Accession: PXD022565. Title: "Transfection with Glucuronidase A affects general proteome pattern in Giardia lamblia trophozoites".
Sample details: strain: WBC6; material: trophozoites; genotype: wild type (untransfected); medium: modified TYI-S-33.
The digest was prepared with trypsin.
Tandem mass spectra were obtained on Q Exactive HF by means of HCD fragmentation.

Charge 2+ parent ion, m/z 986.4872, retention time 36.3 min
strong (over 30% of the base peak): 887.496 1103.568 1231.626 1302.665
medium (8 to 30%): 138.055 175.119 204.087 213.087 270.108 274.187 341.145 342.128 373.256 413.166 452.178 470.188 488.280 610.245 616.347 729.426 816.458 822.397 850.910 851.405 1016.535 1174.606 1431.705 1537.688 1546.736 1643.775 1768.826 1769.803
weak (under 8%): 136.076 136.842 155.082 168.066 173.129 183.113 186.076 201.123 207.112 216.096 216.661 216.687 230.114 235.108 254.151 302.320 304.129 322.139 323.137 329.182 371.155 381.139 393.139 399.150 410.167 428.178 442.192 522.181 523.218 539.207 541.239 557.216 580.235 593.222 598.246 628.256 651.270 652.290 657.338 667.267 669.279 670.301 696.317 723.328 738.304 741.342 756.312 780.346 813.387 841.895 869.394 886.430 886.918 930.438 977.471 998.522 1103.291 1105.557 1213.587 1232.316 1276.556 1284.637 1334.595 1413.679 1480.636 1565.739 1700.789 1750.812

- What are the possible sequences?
  LSAGPDEAGASEASLQDVVR, 0.99

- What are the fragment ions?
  {"155.082": "internal-GP", "173.129": "a2", "175.119": "y1", "183.113": "b2-H2O", "201.123": "b2", "213.087": "internal-PD", "216.096": "internal-SAG", "254.151": "b3-H2O", "270.108": "internal-GPD", "274.187": "y2", "329.182": "b4", "341.145": "internal-AGPD", "342.128": "internal-PDE", "373.256": "y3", "399.150": "internal-GPDE", "413.166": "internal-PDEA", "470.188": "internal-PDEAG", "488.280": "y4", "616.347": "y5", "652.290": "b7-H2O", "670.301": "b7", "723.328": "b8-H2O", "729.426": "y6", "741.342": "b8", "780.346": "b9-H2O", "813.387": "y16-H2O^2+", "816.458": "y7", "822.397": "y16^2+", "841.895": "y17-H2O^2+", "850.910": "y17^2+", "851.405": "y17^2+ iso1", "869.394": "b10", "886.430": "y18^2+", "887.496": "y8", "977.471": "precursor-H2O^2+", "998.522": "y9-H2O", "1016.535": "y9", "1103.568": "y10", "1174.606": "y11", "1231.626": "y12", "1302.665": "y13", "1431.705": "y14", "1546.736": "y15", "1643.775": "y16"}

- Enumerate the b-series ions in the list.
  b2, b4, b7, b8 and b10.

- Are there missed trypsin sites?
  Zero.

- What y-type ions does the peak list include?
  y1, y2, y3, y4, y5, y6, y7, y8, y9, y10, y11, y12, y13, y14, y15, y16, y17 and y18.